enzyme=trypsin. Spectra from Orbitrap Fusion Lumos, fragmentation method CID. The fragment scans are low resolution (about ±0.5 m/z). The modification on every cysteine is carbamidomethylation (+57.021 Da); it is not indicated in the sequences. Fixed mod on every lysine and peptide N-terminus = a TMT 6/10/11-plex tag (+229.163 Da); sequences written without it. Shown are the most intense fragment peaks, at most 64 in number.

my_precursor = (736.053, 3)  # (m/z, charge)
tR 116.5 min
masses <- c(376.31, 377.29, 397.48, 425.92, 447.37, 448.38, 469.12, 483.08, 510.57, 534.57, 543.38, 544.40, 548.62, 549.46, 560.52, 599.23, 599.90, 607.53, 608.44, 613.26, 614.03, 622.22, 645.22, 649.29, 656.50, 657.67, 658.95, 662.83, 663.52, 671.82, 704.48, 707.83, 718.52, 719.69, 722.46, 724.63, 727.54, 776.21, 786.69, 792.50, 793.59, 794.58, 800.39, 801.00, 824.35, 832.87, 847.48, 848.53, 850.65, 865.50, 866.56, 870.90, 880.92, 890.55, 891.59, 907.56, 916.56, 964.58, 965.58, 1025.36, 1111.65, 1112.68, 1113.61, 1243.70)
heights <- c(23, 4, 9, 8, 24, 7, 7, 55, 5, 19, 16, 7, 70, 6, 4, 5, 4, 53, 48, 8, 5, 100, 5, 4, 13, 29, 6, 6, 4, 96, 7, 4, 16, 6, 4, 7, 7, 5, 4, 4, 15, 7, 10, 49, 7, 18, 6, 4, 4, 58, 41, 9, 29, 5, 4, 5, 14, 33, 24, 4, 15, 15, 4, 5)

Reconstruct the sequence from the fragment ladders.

Precursor neutral mass is 2205.137 Da (m/z 736.053, charge state 3+).

y ions: C-terminus first, starting mass water plus a proton (19.018):
y1 376.31: +357.29 = K(+229.16)
y2 447.37: +71.06 = A
y3 607.53: +160.16 = C(+57.02)
y5 865.50: +257.97 = maybe E + E
y6 964.58: +99.08 = V
y7 1111.65: +147.07 = F
Going from the last y ion to the whole peptide (MH+): 1094.49 = an open gap

b series | from N-terminus | start H+ (1.007):
b? 543.38: +542.37 = an open gap
b? 656.50: +113.12 = L/I
b? 793.59: +137.09 = H
b? 850.65: +57.06 = G

Across the two ladders, b 850.65 to the complement of y 1111.65: 244.85 = a gap, perhaps M + N

Reading, N- to C-terminus: [542.37 Da]LHG[244.85 Da]FV[257.97 Da]CAK (unresolved stretches are given as masses). Any L could be I.

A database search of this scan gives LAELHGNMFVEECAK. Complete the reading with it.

Gap 542.37 -> [TMT6plex]-LAE (542.327)
Gap 244.85 -> NM (245.083)
Gap 257.97 -> EE (258.085)
Whole peptide: calculated 2205.133 Da, measured 2205.137.

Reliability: 0.99
Peak identities:
671.82 b10++
548.62 b8++
865.50 y5
483.08 b7++
607.53 y3
866.56 y5 13C
964.58 y6
880.92 b13++
965.58 y6 13C
447.37 y2
376.31 y1
832.87 y12++
543.38 b3
718.52 y4-H2O
793.59 b5
1111.65 y7
656.50 b4
800.39 b12++
397.48 b5++
425.92 b6++
794.58 b5 13C
448.38 y2 13C
544.40 b3 13C
847.48 y5-H2O
719.69 y4-H2O 13C
377.29 y1 13C
850.65 b6